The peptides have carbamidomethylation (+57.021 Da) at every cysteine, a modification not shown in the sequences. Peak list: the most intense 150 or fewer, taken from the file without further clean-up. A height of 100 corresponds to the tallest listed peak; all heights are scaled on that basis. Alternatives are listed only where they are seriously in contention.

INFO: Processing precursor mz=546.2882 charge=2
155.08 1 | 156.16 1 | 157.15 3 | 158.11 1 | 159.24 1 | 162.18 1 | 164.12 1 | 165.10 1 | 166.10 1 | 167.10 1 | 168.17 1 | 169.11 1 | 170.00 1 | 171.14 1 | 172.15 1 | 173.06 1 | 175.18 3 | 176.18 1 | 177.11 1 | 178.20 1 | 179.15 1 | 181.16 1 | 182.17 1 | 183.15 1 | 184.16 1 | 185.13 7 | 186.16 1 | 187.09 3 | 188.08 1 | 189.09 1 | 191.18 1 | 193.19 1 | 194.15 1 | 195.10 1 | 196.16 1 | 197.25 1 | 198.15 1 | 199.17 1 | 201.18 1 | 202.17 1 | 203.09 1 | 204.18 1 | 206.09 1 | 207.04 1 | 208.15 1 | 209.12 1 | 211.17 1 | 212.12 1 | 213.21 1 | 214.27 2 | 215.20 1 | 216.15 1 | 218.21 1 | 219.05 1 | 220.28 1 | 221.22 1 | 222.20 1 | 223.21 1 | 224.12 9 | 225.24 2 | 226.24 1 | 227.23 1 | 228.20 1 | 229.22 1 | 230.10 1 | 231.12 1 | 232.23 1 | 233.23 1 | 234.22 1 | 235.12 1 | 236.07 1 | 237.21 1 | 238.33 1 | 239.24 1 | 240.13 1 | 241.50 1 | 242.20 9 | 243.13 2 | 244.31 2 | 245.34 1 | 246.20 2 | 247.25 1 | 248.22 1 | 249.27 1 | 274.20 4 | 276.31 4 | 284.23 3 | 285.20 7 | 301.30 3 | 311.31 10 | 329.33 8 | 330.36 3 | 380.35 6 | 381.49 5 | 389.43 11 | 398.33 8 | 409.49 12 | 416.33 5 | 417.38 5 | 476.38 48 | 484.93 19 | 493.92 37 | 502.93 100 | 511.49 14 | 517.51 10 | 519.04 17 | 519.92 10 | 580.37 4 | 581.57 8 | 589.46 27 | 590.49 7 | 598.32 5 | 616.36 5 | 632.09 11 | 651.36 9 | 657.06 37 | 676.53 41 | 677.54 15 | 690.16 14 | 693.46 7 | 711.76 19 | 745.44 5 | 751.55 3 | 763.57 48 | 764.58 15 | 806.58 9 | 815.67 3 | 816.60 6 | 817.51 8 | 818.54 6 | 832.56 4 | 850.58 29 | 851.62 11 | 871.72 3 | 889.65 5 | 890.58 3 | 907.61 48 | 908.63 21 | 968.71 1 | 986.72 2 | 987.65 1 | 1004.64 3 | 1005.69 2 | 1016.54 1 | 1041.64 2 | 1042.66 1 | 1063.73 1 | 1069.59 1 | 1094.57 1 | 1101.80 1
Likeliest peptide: SPGSSSLSLTR
Assignment confidence: 99%
Could also be: -
Modifications: none
Elemental formula: C44H78N14O18
Calculated mass: 1090.5619 Da
Precursor mass error: -0.0 ppm
Intensity explained: 63%
Protein: SH3 and PX domain-containing protein 2A (SH3PXD2A, Q5TCZ1)
Specificity: one end was not made by the enzyme
Assigned peaks:
502.93	y10++
476.38	y4
763.57	y7
907.61	y9
676.53	y6
493.92	y10-H2O++
850.58	y8
589.46	y5
908.63	y9 M+1
677.54	y6 M+1
764.58	y7 M+1
851.62	y8 M+1
389.43	y3
311.31	b4-H2O
224.12	b3-H2O
242.20	b3
329.33	b4
398.33	b5-H2O
185.13	b2
590.49	y5 M+1
816.60	b9
416.33	b5
598.32	b7-H2O
745.44	y7-H2O
616.36	b7
276.31	y2
832.56	y8-H2O
1004.64	y10
301.30	a4
175.18	y1
986.72	y10-H2O
1005.69	y10 M+1

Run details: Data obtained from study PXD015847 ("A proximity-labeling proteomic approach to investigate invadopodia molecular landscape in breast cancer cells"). The sample originates from Homo sapiens. Recorded for this sample: strain: MDA-MB-231; material: cells; extract: avidin pulldown of biotinylated proteins. Cleavage enzyme: trypsin. The measurements were made on LTQ Orbitrap Velos. Fragment m/z values are accurate only to about 0.5.